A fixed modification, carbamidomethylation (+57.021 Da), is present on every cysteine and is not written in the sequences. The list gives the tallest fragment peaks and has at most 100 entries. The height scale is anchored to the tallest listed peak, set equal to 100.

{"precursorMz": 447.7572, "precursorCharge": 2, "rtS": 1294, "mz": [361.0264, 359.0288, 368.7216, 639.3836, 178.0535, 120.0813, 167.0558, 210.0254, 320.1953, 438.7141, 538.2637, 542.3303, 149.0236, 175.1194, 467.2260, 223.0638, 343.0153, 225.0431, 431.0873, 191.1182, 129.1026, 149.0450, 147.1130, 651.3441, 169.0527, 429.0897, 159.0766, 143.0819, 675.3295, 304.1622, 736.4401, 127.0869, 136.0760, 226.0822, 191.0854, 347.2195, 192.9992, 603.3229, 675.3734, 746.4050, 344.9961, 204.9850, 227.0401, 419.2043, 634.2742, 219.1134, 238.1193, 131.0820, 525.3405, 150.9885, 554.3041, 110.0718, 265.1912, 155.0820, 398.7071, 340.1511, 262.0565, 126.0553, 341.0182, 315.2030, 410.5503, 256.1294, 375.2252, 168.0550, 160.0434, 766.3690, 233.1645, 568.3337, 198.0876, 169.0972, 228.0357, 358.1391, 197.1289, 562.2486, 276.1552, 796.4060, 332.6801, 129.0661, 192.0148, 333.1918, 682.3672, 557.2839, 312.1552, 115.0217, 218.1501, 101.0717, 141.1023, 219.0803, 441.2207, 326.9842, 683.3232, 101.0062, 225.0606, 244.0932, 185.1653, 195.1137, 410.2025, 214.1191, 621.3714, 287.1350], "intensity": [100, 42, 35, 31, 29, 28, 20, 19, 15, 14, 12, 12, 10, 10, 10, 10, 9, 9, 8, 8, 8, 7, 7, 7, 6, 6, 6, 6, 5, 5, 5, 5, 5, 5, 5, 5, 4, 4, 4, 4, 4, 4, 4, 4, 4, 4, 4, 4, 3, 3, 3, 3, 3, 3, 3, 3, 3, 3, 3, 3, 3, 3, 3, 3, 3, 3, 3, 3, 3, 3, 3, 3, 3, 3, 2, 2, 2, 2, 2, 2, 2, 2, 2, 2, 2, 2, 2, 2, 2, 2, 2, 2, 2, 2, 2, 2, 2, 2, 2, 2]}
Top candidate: TGPPPALGGK, fairly high
Theoretical neutral mass: 893.4971 Da; Intensity explained: 18%; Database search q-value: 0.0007; From protein: Zinc finger protein 516 (ZNF516, Q92618); Residues the ladder does not order: T1-G2, P5-G9
Annotation: 129.1026 = y1-H2O | 131.0820 = a2 | 147.1130 = y1 | 159.0766 = b2 | 238.1193 = b3-H2O | 256.1294 = b3 | 320.1953 = y7++ | 368.7216 = y8++ | 542.3303 = y6 | 639.3836 = y7 | 736.4401 = y8

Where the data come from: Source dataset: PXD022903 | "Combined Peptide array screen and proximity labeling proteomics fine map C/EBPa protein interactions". Material from Homo sapiens was analysed. Conditions of this sample: strain: NB4; material: cells; extract: neutravidin pulldown of biotinylated proteins; method: BioID, label-free DDA, Q Exactive HF-X. The peptides come from proteins digested with trypsin. Fragmentation type: HCD.